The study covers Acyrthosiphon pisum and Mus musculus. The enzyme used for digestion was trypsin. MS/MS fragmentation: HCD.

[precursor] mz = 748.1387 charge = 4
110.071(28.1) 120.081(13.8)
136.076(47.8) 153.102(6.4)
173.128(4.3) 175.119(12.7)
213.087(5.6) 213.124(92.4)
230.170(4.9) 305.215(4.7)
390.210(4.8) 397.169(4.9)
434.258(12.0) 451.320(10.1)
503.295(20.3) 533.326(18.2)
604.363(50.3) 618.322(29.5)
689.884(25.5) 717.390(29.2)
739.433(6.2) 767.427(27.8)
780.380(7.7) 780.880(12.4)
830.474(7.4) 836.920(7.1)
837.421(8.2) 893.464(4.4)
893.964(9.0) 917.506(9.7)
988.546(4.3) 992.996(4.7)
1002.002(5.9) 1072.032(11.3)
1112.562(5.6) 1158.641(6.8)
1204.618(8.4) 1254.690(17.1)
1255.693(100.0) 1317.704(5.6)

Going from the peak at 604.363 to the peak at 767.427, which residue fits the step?
The separation is 163.064, consistent with tyrosine (Y) at residue mass 163.063.

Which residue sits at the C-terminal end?
Arginine [R].

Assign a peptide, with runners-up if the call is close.
(tmtpro)-EVAYPDC(cam)SPVHLISEASLVDLNTR
Confidence in the match: 99%

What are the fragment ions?
b3+ at 604.363, imm(Y) at 136.076, y5+ at 618.322, y6+ at 717.390, imm(H) at 110.071, b4+ at 767.427, y4+ at 503.295, b2+ at 533.326, y1+ at 175.119, b11++ M+1 at 780.880, b1+ at 434.258, y8+ at 917.506, b13++ M+1 at 893.964, y11+ at 1204.618, b12++ M+1 at 837.421, b11++ at 780.380, y7+ at 830.474, b12++ at 836.920, a4+ at 739.433, internal PD at 213.087, y12+ at 1317.704, y3+ at 390.210, tag ion at 305.215, b13++ at 893.464, y9+ at 988.546

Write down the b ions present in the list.
b1, b2, b3, b4, b11, b12 and b13.